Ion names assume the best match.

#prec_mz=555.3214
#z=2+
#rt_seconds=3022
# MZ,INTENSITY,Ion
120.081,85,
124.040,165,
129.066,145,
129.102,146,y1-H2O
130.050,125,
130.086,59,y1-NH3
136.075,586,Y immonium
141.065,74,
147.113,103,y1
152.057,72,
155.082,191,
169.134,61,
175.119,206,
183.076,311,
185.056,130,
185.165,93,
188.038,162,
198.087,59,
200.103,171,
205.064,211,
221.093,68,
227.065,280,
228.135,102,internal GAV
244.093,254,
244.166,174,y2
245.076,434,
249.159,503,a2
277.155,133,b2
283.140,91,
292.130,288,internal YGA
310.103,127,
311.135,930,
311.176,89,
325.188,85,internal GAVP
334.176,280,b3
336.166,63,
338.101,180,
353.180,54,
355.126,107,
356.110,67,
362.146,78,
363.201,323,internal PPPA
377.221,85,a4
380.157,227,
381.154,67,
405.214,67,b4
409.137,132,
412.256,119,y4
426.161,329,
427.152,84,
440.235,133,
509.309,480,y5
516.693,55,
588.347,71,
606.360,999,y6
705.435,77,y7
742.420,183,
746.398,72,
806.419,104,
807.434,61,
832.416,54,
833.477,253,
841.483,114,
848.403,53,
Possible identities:
* LYGAVPPPAPK	firm
Modifications: none; Chemical formula: C54H84N12O13; Calculated mass: 1108.6281 Da; Bonds covered: 8 of 10; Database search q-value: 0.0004; From protein: Ankyrin repeat protein (ANK) (arp3, Q1LMC3); Position in protein: 204-214; Protein's organism: Cupriavidus metallidurans; Neutral mass: 1108.628 Da

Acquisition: Organism of origin: Cupriavidus metallidurans CH34. Sample details: medium: Tris-buffered mineral salt medium with sodium gluconate. Proteolysis: trypsin. MS instrument: Orbitrap Exploris 480 | fragmentation: HCD.